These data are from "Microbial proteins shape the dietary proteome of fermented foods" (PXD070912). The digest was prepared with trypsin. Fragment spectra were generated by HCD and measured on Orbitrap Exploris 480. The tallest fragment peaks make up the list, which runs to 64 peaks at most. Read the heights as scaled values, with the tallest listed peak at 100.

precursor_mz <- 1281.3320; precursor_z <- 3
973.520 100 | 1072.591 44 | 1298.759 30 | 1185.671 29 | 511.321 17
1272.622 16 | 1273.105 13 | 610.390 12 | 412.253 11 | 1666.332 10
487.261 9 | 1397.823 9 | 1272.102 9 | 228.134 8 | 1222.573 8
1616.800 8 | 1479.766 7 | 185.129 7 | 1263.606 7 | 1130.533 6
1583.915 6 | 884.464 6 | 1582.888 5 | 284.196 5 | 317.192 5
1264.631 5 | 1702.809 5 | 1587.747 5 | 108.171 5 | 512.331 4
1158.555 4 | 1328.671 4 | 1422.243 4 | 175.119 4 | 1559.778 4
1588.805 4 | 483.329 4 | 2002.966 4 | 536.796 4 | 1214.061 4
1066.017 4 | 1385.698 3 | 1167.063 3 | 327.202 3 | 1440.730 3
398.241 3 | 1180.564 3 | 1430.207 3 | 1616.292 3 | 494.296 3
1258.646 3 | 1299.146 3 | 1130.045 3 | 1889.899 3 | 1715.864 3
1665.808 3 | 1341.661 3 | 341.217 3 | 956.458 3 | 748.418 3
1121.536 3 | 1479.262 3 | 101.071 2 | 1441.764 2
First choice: ALVQVVNC(cam)N(deam)GERVFDGELQ(deam)EGQVLIVPQNFAVAAR, 70%; alternatively ALVQVVNC(cam)N(deam)GERVFDGELQEGQ(deam)VLIVPQNFAVAAR, 30%
These differ only in where the modification sits.
Neutral mass: 3840.974 Da
Fragment ions, assuming the first:
101.071	imm Q
175.119	y1
185.129	b2
228.134	internal VQ
284.196	b3
317.192	y3
327.202	internal VQV
341.217	internal LVQ
398.241	internal GQVL
412.253	b4
483.329	a5
487.261	y9^2
494.296	b5-NH3
511.321	b5
536.796	y10^2
610.390	b6
748.418	y7
884.464	b8
973.520	y9
1066.017	b19^2
1072.591	y10
1121.536	b20-H2O^2
1130.533	b20^2
1185.671	y11
1214.061	b22-H2O^2
1263.606	b23-H2O^2
1272.622	b23^2
1298.759	y12
1341.661	b12
1385.698	b25^2
1397.823	y13
1422.243	y26^2
1440.730	b13
1479.766	y27^2
1559.778	y28^2
1582.888	y15
1616.800	y29^2
1666.332	y30^2
1702.809	b15
1715.864	y31^2